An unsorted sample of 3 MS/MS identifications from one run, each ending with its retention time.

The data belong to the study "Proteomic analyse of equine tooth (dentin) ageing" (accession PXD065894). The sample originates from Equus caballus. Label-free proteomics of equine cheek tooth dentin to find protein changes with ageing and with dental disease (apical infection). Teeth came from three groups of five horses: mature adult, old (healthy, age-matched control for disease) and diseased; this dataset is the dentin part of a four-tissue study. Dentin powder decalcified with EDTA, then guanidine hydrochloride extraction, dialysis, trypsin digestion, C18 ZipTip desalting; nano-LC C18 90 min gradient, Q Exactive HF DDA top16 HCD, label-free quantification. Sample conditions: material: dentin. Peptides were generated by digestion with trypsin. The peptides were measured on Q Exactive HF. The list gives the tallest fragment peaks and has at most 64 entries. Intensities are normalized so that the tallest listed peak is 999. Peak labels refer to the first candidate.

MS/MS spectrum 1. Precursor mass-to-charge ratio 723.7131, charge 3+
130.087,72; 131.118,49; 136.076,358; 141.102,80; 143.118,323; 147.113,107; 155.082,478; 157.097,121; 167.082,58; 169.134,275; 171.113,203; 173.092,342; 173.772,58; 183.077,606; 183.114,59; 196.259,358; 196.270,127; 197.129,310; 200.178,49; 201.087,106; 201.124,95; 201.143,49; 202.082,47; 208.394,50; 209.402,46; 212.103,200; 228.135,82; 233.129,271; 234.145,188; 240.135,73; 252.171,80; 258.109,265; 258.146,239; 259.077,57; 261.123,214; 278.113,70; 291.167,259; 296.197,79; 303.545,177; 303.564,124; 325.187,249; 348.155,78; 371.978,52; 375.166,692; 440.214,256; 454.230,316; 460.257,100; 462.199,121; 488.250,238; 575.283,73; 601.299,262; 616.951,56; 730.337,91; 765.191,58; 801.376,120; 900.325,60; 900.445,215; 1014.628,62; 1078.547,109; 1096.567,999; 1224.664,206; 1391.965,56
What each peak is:
y1 147.113
y2 234.145
y3 291.167
y4 454.230
y5 601.299
y6 730.337
y7 801.376
y8 900.445
y10 1096.567
y11 1224.664
b2 201.087
b3 258.109
y1-NH3 130.087
b2-H2O 183.077
b5-H2O 440.214
a2 173.092
int. GL-CO 143.118
int. PV-CO 169.134
int. GL 171.113
int. LS-H2O 183.114
int. PV 197.129
int. LS 201.124
int. NL 228.135
int. PY-CO 233.129
int. GLS-H2O 240.135
int. GLS 258.146
int. PY 261.123
int. YN 278.113
int. PVV 296.197
int. SPY 348.155
int. PYN 375.166
int. SPYN 462.199
int. PYNL 488.250
Y immonium 136.076
Putative peptide: EAGLSPYNLKPVVAEFYGSK [99%]
Eluted at 63.6 min

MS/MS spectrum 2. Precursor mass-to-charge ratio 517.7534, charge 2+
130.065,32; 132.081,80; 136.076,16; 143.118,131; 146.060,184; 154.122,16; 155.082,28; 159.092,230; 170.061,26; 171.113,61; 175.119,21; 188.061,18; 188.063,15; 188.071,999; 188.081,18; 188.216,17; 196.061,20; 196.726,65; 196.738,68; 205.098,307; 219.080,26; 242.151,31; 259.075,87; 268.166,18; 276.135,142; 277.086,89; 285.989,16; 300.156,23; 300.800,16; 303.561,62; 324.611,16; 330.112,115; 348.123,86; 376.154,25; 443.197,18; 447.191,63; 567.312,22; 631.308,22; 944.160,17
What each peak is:
y1 205.098
y2 276.135
b2 171.113
b3 300.156
b4 447.191
b6 631.308
b6-CH4SO 567.312
a2 143.118
int. EM(+15.99)A-H2O 330.112
int. EM(+15.99)A 348.123
int. VEM(+15.99) 376.154
W immonium 159.092
Putative peptide: AVEM(+15.99)ALQAW [99%]
Eluted at 59.4 min

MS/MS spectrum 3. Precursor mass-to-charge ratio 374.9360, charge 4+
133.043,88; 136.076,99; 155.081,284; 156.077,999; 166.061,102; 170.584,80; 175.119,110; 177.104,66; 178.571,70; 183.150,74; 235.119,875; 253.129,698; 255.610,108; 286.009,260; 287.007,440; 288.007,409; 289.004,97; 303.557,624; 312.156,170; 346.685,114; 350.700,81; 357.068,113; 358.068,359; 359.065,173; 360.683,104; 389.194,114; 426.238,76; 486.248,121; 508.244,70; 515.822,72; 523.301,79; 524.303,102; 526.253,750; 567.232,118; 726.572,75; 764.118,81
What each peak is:
y1 156.077
y2 253.129
y4 2+ 255.610
y5 567.232
b2 235.119
b5 526.253
b6 2+ 312.156
b7 2+ 360.683
b5-H2O 508.244
int. GP 155.081
int. PPHG 389.194
int. PPHGP 486.248
C(cam) immonium 133.043
Putative peptide: HPPHGPPPLGPC(+57.02)PH [99%]
Eluted at 34.9 min